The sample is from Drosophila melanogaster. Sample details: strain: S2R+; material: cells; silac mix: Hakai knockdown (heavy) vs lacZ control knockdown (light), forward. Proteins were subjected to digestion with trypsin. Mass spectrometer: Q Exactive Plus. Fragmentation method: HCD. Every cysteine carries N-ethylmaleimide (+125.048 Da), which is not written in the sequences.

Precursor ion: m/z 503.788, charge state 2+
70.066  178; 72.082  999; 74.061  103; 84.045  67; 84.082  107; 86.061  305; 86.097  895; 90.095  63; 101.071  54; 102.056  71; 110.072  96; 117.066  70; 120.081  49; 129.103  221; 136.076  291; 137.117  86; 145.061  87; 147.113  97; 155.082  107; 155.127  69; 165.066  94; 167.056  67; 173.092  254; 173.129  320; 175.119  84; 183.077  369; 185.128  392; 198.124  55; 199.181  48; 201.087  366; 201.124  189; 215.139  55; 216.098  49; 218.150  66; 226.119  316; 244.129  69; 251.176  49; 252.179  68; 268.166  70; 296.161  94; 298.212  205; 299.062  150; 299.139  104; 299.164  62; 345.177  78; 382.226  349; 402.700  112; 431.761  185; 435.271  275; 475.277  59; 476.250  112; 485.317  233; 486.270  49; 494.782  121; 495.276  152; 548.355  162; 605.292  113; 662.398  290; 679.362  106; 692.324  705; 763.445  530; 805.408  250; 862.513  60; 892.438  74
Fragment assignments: 72.08 (imm(V)), 74.06 (imm(T)), 86.10 (imm(L/I)), 110.07 (imm(H)), 117.07 (a2), 145.06 (b2), 173.13 (int. VT-CO), 185.13 (y1), 201.12 (int. VT), 216.10 (int. TN), 226.12 (b3-H2O), 244.13 (b3), 298.21 (y2), 345.18 (b4), 382.23 (y6(2+)), 431.76 (y7(2+)), 435.27 (y3), 475.28 (y8(2+)), 494.78 (parent-H2O(2+)), 495.28 (parent-NH3(2+)), 548.36 (y4), 662.40 (y5), 763.45 (y6), 862.51 (y7)
Putative peptide: GSVTNLHIR[Label:13C(6)15N(4)] [high]
Calculated monoisotopic mass: 1005.5595 Da | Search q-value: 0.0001 | Residues whose order the peaks leave open: none